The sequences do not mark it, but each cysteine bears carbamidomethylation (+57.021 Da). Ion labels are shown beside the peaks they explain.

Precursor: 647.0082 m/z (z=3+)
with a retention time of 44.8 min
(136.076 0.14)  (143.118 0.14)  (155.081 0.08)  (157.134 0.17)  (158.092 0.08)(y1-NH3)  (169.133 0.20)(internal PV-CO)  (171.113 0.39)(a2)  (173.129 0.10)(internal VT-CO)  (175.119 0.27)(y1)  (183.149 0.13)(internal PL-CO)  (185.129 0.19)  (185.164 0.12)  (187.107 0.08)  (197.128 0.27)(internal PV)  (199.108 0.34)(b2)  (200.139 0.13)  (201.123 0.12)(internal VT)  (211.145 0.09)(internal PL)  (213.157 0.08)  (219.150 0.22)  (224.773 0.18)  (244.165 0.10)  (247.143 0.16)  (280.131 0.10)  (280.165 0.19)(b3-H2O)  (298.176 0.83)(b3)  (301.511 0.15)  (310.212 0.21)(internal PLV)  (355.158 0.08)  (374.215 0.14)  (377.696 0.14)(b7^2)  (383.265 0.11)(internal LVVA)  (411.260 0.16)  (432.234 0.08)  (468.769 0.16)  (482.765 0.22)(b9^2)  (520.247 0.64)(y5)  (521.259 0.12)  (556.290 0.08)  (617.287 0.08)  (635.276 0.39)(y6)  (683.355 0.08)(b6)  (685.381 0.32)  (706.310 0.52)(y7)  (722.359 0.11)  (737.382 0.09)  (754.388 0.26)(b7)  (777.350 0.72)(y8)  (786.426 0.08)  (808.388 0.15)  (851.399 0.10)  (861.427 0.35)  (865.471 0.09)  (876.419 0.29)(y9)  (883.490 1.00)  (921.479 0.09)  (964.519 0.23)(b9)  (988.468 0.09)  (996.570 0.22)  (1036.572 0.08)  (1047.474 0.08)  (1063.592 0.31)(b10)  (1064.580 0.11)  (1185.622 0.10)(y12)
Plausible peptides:
1. TPVTFHAPLVVAADGNSSR, confident, 99%
Molecular formula: C85H135N25O27
Calculated mass: 1937.9959 Da
Explained intensity: 55%
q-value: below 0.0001

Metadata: Taxonomy: Streptomyces peucetius subsp. caesius. The digestion used trypsin. The spectra come from Q Exactive HF, and fragmentation was by HCD.